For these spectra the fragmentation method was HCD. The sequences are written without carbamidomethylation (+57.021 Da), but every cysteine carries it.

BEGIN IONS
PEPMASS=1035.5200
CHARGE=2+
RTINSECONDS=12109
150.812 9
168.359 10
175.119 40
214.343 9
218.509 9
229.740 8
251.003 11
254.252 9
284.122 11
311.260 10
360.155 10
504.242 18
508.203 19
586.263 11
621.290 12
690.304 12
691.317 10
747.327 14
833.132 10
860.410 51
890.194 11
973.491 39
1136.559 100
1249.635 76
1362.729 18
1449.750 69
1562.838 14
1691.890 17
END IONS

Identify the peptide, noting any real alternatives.
1. YSQELSLLYLLQDDVDR, 99%

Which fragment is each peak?
1136.559 [y9], 1249.635 [y10], 1449.750 [y12], 860.410 [y7], 175.119 [y1], 973.491 [y8], 508.203 [b4], 504.242 [y4], 1362.729 [y11], 1691.890 [y14], 1562.838 [y13], 747.327 [y6], 690.304 [b6-H2O], 621.290 [b5]

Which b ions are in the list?
b4 and b5.